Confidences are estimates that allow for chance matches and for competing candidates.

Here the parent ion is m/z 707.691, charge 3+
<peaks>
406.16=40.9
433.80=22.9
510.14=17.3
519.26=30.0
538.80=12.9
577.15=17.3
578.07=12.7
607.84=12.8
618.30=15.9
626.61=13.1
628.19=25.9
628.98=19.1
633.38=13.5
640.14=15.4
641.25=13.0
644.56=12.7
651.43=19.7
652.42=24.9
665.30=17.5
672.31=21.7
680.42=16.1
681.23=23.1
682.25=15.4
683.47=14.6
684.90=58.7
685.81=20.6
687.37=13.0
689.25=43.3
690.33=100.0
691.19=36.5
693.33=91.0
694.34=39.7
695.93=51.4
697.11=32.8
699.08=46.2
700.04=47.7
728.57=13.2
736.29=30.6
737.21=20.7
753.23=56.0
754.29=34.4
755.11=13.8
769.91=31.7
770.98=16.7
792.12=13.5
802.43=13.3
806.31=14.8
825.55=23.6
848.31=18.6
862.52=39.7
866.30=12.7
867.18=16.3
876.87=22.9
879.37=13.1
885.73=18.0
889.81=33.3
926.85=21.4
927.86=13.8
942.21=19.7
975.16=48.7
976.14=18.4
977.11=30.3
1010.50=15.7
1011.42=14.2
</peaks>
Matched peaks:
y4 510.14
y7 +GVS 753.23
y8 +L 866.30
y8++ 433.80
y10++ +PI 538.80
y13++ +PPD 693.33
b6 665.30
b7 +A 736.29
b12++ 628.19
b13++ +L 684.90
b16++ +GVS 806.31
y8-H2O 848.31
y7 isotope 754.29
Ranking:
1. FEGISMAPPDPILGVSEAYK	90%
Molecular formula: C97H149N21O30S
Calculated monoisotopic mass: 2120.0500 Da
Explained intensity: 25%
Residues whose order the peaks leave open: F1-M6, P8-D10, P11-I12, G14-S16, E17-K20

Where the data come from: Proteolysis was carried out with trypsin. These are CID spectra. Fragment m/z values are accurate only to about 0.5.